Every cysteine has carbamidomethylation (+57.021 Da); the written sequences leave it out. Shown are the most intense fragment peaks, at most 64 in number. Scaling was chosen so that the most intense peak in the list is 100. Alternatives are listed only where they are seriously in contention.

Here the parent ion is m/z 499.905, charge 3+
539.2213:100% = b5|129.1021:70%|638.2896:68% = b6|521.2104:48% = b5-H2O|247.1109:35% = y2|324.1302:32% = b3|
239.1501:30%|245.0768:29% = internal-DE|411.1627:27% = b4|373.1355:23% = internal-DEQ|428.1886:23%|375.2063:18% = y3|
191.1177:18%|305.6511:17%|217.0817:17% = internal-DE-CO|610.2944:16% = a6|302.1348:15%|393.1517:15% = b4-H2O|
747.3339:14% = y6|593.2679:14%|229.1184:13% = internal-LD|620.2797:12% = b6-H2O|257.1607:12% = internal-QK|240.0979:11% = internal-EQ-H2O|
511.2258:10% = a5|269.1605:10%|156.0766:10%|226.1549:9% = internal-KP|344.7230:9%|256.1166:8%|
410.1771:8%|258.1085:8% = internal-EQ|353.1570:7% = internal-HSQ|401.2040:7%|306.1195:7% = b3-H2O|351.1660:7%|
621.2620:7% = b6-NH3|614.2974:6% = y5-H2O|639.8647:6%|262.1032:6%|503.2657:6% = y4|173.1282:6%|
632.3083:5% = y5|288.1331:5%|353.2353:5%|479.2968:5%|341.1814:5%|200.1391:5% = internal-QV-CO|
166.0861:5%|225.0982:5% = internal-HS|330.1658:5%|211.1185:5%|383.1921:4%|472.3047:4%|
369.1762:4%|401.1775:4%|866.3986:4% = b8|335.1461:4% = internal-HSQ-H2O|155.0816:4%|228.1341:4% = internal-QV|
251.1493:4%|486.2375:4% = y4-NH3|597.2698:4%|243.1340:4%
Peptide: DAHSQVLDEQKPM
Confidence: 0.99
Other possibilities: none
Formula: C62H100N18O23S; Explained intensity: 64%; Taxon: Caenorhabditis elegans; Measured neutral mass: 1496.693 Da; Termini: one end was not made by the enzyme; Stretches of unproven order: D1-H3, P12-M13

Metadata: The sample comes from Caenorhabditis elegans. Experimental condition: strain: syp-4::ha(ie29); gfp::cosa-1(meIs8); genotype: HA-tagged SYP-4, GFP-tagged COSA-1; material: meiotic nuclei from germline; time: young adult (48 hours after L1); medium: peptone-enriched nematode growth medium with E. coli OP50; treatment: bait: anti-HA antibody (SYP-4::HA); extract: anti-HA immunoprecipitation, in-gel digestion. Digestion protease: chymotrypsin.